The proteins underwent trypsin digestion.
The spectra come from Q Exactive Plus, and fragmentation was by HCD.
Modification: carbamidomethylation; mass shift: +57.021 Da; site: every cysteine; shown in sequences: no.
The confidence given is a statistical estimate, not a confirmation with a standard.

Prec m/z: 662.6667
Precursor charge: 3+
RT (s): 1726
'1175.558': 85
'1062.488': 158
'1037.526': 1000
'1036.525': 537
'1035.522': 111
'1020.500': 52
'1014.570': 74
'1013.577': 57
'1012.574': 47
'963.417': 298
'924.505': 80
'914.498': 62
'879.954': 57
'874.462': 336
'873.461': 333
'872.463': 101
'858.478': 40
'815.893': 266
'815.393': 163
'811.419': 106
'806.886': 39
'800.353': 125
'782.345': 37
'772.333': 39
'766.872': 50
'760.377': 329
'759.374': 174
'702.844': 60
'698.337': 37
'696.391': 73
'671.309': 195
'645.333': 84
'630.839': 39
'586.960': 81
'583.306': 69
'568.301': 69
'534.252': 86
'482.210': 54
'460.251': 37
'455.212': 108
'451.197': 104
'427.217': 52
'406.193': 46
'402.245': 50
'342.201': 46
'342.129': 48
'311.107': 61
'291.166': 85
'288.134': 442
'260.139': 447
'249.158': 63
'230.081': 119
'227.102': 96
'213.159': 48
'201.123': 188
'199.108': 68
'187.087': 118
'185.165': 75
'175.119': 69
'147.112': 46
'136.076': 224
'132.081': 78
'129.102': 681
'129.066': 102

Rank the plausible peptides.
DIKPEN[+0.9840]LLVYEHQDGSK, 0.98

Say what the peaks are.
129.102 -> y1-H2O; 136.076 -> Y immonium; 147.112 -> y1; 201.123 -> a2; 291.166 -> y3; 342.129 -> int(PEN[+0.9840]); 342.201 -> int(N[+0.9840]LL); 406.193 -> y4; 455.212 -> int(PEN[+0.9840]L); 482.210 -> y8++; 534.252 -> y5; 568.301 -> int(PEN[+0.9840]LL); 583.306 -> b5; 671.309 -> y6; 698.337 -> b6; 766.872 -> y13++; 782.345 -> y7-H2O; 800.353 -> y7; 806.886 -> y14-NH3++; 811.419 -> b7; 815.393 -> y14++; 815.893 -> y14++ isotope; 924.505 -> b8; 963.417 -> y8; 1062.488 -> y9; 1175.558 -> y10

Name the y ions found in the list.
y1, y3, y4, y5, y6, y7, y8, y9, y10, y13 and y14.